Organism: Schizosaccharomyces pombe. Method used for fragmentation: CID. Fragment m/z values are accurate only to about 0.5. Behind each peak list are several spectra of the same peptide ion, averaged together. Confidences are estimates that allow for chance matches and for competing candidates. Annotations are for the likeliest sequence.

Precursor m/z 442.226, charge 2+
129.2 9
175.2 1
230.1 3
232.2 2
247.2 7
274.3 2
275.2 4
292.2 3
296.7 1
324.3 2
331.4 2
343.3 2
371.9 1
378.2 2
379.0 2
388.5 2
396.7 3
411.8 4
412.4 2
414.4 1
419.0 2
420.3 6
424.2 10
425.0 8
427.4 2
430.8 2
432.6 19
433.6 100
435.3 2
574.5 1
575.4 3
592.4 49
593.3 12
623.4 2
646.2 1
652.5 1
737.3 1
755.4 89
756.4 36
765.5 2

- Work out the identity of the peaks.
  y1 (175.2) | y2 (232.2) | y3 (331.4) | y5 (592.4) | y6 (755.4) | y6^2 (378.2) | b2 (292.2) | y5-NH3 (575.4) | b2-NH3 (275.2) | b3-NH3 (435.3) | a3 (424.2) | p-H2O^2 (433.6) | y5 M+1 (593.3) | y6 M+1 (756.4)

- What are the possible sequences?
  KYC[+57.0215]TVGR - 0.99

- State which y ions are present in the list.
  y1, y2, y3, y5 and y6.

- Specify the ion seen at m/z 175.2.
  m/z 175.2 corresponds to y1, i.e. the last residue (R), charge 1+.

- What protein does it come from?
  Large ribosomal subunit protein uL13A (rpl1602, O42848), residues 135 to 141 (not unique: other genes encoding it, 1).